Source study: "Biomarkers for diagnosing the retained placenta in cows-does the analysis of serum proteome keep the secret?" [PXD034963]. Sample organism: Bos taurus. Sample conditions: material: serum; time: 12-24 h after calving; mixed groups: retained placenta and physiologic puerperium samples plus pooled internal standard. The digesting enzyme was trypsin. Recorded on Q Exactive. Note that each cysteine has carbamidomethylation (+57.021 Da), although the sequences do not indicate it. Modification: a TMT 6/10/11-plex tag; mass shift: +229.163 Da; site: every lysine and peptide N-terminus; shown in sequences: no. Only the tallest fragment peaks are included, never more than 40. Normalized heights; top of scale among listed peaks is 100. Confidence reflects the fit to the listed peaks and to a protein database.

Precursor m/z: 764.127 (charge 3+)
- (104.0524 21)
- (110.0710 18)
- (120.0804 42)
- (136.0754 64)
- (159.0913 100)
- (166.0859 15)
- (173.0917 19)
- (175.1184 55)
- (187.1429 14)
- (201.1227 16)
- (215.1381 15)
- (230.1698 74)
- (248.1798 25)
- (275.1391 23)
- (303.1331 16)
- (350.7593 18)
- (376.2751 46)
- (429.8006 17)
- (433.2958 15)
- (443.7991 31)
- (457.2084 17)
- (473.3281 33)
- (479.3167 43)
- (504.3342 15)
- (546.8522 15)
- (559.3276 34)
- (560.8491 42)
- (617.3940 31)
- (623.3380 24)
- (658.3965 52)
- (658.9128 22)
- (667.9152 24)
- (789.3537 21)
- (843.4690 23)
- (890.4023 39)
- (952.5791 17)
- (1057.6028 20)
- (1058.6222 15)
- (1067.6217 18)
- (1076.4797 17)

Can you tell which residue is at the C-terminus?
R = arginine.

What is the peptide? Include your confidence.
* KLWAYLTINQLLAER	99%

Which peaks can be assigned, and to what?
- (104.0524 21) [?]
- (110.0710 18) [?]
- (120.0804 42) [?]
- (136.0754 64) [Imm-Y]
- (159.0913 100) [Imm-W]
- (166.0859 15) [?]
- (173.0917 19) [?]
- (175.1184 55) [y1]
- (187.1429 14) [internal-LT-CO]
- (201.1227 16) [?]
- (215.1381 15) [internal-LT]
- (230.1698 74) [whole tag]
- (248.1798 25) [?]
- (275.1391 23) [?]
- (303.1331 16) [?]
- (350.7593 18) [b2++]
- (376.2751 46) [?]
- (429.8006 17) [?]
- (433.2958 15) [?]
- (443.7991 31) [b3++]
- (457.2084 17) [?]
- (473.3281 33) [?]
- (479.3167 43) [b4++]
- (504.3342 15) [?]
- (546.8522 15) [?]
- (559.3276 34) [?]
- (560.8491 42) [b5++]
- (617.3940 31) [b6++]
- (623.3380 24) [?]
- (658.3965 52) [?]
- (658.9128 22) [b7-H2O++]
- (667.9152 24) [b7++]
- (789.3537 21) [?]
- (843.4690 23) [y7]
- (890.4023 39) [?]
- (952.5791 17) [?]
- (1057.6028 20) [y9]
- (1058.6222 15) [b14++]
- (1067.6217 18) [?]
- (1076.4797 17) [?]

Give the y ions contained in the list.
y1, y7 and y9.

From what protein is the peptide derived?
Inter-alpha-trypsin inhibitor heavy chain 2 (ITIH2, A0AAA9RW75), residues 655 to 669.

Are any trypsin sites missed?
The sequence shows 1: after K1.